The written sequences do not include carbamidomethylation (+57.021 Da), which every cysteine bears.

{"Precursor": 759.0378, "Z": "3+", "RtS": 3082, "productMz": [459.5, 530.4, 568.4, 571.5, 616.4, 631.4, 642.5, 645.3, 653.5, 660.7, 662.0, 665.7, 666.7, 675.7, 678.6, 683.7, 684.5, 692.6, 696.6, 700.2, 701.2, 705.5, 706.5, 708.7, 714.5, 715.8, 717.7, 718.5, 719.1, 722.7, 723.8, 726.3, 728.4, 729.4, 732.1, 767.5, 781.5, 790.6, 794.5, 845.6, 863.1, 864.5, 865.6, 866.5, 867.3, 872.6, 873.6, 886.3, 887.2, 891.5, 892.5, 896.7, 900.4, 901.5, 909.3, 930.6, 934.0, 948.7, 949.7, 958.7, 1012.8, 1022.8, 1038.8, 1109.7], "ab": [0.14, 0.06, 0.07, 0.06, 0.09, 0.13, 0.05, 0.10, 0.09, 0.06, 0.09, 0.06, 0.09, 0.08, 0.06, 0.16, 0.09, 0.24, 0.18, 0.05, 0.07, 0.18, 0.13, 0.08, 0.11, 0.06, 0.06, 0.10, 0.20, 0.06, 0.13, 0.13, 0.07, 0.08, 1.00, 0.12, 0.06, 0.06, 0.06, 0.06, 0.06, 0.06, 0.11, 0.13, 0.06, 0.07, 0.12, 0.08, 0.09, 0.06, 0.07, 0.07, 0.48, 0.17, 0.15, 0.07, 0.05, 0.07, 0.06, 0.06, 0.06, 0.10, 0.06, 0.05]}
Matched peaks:
mz,ion
459.5,y4
530.4,y5 +A
631.4,y6 +T
662.0,y11++
705.5,y12++ +S
790.6,y14++ +AV
568.4,b5
767.5,b7 +QA
866.5,b8 +V
1109.7,b10 +SR
873.6,b15++
958.7,b17++ +AV
891.5,y8-H2O
696.6,b6 or y12-H2O++
909.3,b16++ or y8
Rank 1: [Gln->pyro-Glu]-QLVDEQAVSRQEYDTAVANR (0.99)
PTMs: cyclisation to pyroglutamate on the N-terminus; Precursor error: +1.7 ppm; Order not fixed by the main ion series: Q1-E5, Q11-D14, A18-R20

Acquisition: The protease used was trypsin. Fragment tolerance: 0.5 m/z.